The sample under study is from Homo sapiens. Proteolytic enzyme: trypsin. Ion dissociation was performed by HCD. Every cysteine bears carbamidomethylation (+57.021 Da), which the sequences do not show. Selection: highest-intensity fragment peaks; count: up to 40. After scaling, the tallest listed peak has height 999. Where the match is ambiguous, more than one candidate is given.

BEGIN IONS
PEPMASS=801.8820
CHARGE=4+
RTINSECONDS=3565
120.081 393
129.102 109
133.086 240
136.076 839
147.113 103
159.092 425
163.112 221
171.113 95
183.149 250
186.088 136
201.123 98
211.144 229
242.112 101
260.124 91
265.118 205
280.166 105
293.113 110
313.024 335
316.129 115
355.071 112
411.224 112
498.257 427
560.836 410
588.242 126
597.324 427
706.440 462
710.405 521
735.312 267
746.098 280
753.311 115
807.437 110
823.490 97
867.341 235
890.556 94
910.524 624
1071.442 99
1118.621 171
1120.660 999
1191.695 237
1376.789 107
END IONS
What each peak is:
mz,ion
147.113,y1
411.224,y3
498.257,y4
597.324,y5
710.405,y6
823.490,y7
910.524,y8
1120.660,y10
560.836,y10++
1191.695,y11
1376.789,y13
293.113,b2
129.102,y1-H2O
588.242,b5-H2O
735.312,b6-H2O
867.341,b7-NH3
265.118,a2
183.149,int PL-CO
186.088,int AN
201.123,int LS
211.144,int PL
316.129,int WE
120.081,imm. F
136.076,imm. Y
159.092,imm. W
Putative IDs: {"EYANQFMWEYSTNYGQAPLSLLVSYTK with an M+1 precursor": "fairly high"}
PTMs: none | Formula: C148H211N33O45S | Calculated monoisotopic mass: 3202.4958 Da | Explained intensity: 74% | Protein match: Vitamin D-binding protein (GC, P02774) | Observed mass: 3203.499 Da (M+1 peak) | Order taken from the database: E1-Y2, A3-Y14, G15-Q16, P18-L19, Y25-T26